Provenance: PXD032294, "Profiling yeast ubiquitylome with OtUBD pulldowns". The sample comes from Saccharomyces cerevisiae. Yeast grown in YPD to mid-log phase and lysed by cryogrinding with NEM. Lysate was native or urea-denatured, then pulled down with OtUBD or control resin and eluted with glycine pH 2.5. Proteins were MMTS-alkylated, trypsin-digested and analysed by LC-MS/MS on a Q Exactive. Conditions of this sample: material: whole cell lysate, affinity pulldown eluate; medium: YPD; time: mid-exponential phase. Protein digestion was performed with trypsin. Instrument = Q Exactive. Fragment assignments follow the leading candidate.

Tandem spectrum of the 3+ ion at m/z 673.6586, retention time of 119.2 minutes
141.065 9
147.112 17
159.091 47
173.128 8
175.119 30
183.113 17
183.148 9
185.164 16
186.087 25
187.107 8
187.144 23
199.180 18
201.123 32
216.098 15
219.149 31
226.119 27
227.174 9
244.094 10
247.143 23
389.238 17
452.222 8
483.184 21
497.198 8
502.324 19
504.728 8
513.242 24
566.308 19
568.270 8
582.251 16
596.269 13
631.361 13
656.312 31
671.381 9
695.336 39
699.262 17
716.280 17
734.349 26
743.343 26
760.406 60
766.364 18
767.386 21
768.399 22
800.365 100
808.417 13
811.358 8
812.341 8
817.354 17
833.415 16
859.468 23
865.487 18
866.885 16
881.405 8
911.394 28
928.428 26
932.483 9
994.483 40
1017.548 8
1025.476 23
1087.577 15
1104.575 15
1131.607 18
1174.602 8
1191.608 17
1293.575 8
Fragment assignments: 175.119 = y1; 452.222 = y3; 656.312 = y5; 743.343 = y6; 800.365 = y7; 928.428 = y8; 1025.476 = y9; 513.242 = y9++; 497.198 = b4; 596.269 = b5; 695.336 = b6; 808.417 = b7; 994.483 = b9; 911.394 = y8-NH3; 504.728 = y9-NH3++; 183.148 = a2; 568.270 = a5; 483.184 = internal PC(+45.99)HV; 582.251 = internal PC(+45.99)HVV
Likeliest peptide: IPC(+45.99)HVVLADPQGSGFYNR
Chance of being right: 0.99
Elemental formula: C89H135N25O25S2; Calculated mass: 2017.9502 Da; Mass error: +1.8 ppm; Matched intensity: 37%; Bond coverage: 11 of 17; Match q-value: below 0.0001; Protein: Putative mitochondrial cysteine synthase (MCY1, P53206); Organism: Saccharomyces cerevisiae
Probable co-eluting peptide: ANTGEENISSGTVEEILEK/3 at m/z 674.00, with 147.112 = y1; 186.087 = b2; 389.238 = y3; 502.324 = y4; 631.361 = y5; 716.280 = b7; 760.406 = y6; 859.468 = y7; 1017.548 = y9; 1104.575 = y10; 1191.608 = y11